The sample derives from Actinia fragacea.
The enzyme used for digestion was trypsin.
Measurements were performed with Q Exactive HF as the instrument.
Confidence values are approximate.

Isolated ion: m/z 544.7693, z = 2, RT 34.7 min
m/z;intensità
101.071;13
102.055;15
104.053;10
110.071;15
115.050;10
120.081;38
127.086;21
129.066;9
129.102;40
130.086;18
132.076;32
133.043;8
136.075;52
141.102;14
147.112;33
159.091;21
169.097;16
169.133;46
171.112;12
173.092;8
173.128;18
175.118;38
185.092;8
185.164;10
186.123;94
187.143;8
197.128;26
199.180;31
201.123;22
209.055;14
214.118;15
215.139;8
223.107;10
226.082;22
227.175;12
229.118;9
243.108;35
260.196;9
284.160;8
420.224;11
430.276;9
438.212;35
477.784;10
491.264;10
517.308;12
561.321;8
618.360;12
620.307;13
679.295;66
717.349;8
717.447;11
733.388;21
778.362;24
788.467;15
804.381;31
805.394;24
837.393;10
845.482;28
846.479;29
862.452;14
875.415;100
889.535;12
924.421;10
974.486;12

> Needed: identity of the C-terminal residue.
R = arginine.

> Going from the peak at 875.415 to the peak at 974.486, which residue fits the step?
A gap of 99.071 fits valine (V), residue mass 99.068.

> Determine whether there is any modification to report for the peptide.
Yes, the peptide has carbamidomethylation on C6.

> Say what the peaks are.
imm C(cam) = 133.043, imm W = 159.091, y1 = 175.118, a2 = 186.123, b2 = 214.118, y7++ = 438.212, y5 = 679.295, y6 = 778.362, y7 = 875.415, y8 = 974.486

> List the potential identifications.
1. NVPVGC(cam)WTR: almost certain
Apparently also in the isolation window: NQILEAC(cam)IK, 2+, precursor 544.79. Ions: y1 = 147.112, b2 = 243.108, y2 = 260.196, y3 = 420.224, y4 = 491.264, y5 = 620.307, y6 = 733.388